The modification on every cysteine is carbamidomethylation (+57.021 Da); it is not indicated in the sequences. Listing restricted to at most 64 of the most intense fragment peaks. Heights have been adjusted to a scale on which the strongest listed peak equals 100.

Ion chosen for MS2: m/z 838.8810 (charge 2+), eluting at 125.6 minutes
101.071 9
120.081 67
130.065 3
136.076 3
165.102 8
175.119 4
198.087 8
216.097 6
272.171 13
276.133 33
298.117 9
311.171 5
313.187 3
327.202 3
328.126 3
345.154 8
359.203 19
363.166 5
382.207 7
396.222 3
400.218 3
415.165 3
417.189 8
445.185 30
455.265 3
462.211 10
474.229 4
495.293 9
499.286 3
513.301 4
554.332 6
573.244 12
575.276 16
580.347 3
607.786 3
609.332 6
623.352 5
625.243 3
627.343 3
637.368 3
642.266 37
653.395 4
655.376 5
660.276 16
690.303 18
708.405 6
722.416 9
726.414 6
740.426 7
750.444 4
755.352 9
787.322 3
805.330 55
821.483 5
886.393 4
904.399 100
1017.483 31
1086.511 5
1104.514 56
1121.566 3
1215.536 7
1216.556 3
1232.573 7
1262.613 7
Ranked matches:
#1 [Gln->pyro-Glu]-QWFQSIVDDTDSPR - 99%
PTMs: cyclisation to pyroglutamate on the N-terminus; Molecular formula: C74H105N19O26; Precursor mass error: -0.2 ppm; Matched intensity: 80%; Bond coverage: 12 of 13; Precursor neutral mass: 1675.747 Da; Residues the ladder does not order: Q1-W2
Matched peaks: y8 904.40, F immonium 120.08, y10 1104.51, y7 805.33, b5-H2O 642.27, FQ internal 276.13, y9 1017.48, b3 445.19, y3 359.20, y6 690.30, b5 660.28, y5 575.28, y2 272.17, b4 573.24, WFQ internal 462.21, Q immonium 101.07, b2 298.12, b6-H2O 755.35, QS-H2O internal 198.09, a3 417.19, FQS-H2O internal 345.15, y11-NH3 1215.54, y11 1232.57, QS internal 216.10, y10-H2O 1086.51, FQS internal 363.17, y4 474.23, y1 175.12, y8-H2O 886.39, y11-H2O 2+ 607.79, y7-H2O 787.32

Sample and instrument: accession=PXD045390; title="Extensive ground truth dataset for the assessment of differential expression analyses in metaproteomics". Proteolytic enzyme: trypsin. Spectra were recorded on Orbitrap Exploris 480 using HCD fragmentation.